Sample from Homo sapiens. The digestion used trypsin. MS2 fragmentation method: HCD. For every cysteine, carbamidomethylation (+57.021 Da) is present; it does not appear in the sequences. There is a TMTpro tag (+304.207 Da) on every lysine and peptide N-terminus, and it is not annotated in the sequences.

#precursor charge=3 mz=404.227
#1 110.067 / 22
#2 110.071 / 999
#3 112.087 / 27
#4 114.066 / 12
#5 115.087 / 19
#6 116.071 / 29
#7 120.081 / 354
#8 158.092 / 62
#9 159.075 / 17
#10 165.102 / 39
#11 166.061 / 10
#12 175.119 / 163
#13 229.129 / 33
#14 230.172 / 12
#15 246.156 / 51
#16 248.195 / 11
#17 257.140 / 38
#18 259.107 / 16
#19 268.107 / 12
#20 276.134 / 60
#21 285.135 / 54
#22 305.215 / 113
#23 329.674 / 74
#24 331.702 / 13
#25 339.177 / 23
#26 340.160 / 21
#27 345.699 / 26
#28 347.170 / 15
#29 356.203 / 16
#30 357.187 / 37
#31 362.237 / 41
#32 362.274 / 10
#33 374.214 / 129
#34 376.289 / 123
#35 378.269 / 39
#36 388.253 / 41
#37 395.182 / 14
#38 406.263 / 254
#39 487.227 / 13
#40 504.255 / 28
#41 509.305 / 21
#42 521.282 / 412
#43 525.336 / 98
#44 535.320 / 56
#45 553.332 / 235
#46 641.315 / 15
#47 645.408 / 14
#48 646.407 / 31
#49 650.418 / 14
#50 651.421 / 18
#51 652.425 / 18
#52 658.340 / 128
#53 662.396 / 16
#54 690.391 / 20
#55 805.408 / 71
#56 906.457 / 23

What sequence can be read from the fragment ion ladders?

The precursor appears at m/z 404.227 with charge 3+; its neutral mass is 1209.659 Da.

Here is the y series, read from the C-terminus and starting from water plus a proton (19.018):
y1 175.119: +156.101 = R
y2 246.156: +71.037 = A
y3 374.214: +128.058 = Q
y4 521.282: +147.068 = F
y5 658.340: +137.058 = H
y6 805.408: +147.068 = F
Gap between the last y ion and the whole peptide (MH+): 405.26 = T with the terminal +304.21

b-ion ladder, read starting at the N-terminus, from a single proton (1.007):
b1 406.263: +405.256 = T with the terminal +304.21
b2 553.332: +147.069 = F
b3 690.391: +137.059 = H

The matched peptide reads TFHFQAR and has a calculated mass of 1209.658 Da.

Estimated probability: 99%
Peak annotations: 175.12 is y1, 246.16 is y2, 374.21 is y3, 521.28 is y4, 658.34 is y5, 329.67 is y5^2, 805.41 is y6, 406.26 is b1, 553.33 is b2, 690.39 is b3, 345.70 is b3^2, 158.09 is y1-NH3, 229.13 is y2-NH3, 356.20 is y3-H2O, 357.19 is y3-NH3, 504.26 is y4-NH3, 641.32 is y5-NH3, 535.32 is b2-H2O, 378.27 is a1, 525.34 is a2, 662.40 is a3, 257.14 is int FH-CO, 276.13 is int FQ, 285.14 is int FH, 347.17 is int FQA, 110.07 is imm(H), 112.09 is imm(R-NH3), 120.08 is imm(F), 305.22 is cleaved tag